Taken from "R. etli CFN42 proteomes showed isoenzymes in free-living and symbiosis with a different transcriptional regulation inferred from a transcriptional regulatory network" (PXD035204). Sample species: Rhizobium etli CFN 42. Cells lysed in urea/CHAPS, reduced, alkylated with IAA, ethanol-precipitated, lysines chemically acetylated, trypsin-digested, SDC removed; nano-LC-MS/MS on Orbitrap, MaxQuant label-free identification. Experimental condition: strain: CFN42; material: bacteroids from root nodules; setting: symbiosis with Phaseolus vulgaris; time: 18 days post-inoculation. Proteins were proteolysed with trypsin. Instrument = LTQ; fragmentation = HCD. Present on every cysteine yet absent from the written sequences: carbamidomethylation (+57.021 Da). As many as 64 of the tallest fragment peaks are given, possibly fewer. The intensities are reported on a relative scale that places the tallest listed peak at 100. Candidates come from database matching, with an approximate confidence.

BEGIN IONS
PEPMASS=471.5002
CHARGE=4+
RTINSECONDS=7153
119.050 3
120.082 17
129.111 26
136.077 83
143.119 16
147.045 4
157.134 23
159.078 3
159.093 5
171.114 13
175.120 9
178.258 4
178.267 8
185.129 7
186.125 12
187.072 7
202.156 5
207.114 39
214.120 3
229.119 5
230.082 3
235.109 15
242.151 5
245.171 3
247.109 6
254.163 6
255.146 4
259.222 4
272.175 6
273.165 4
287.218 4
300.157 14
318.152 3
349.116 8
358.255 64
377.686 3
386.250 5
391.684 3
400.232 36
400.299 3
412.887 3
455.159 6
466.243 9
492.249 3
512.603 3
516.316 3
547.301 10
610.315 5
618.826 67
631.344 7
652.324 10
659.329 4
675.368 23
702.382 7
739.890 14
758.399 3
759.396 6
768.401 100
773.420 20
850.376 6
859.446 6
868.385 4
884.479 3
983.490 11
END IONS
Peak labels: 175.120: y1; 466.243: y4; 652.324: y5; 983.490: y8; 492.249: y8^2; 618.826: y10^2; 412.887: y10^3; 675.368: y11^2; 739.890: y12^2; 768.401: y13^2; 512.603: y13^3; 235.109: b2; 318.152: y5-NH3^2; 610.315: y10-NH3^2; 759.396: y13-H2O^2; 207.114: a2; 143.119: internal IG-CO; 157.134: internal AI-CO; 159.078: internal GE-CO; 171.114: internal IG; 185.129: internal AI; 187.072: internal GE; 242.151: internal AIG; 254.163: internal PR; 300.157: internal IGE; 120.082: imm F; 136.077: imm Y; 159.093: imm W
Top hit: YAIGEIPRPPHWSGFR - confident
PTMs: none
Molecular formula: C89H127N25O21
Calculated mass: 1881.9638 Da
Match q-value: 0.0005
Source protein: Pyridoxine/pyridoxamine 5'-phosphate oxidase (pdxH, Q2KBN4)
Taxon: Rhizobium etli
Precursor neutral mass: 1881.972 Da
Order not shown by the fragments: Y1-A2, P7-R8, P9-H11, S13-F15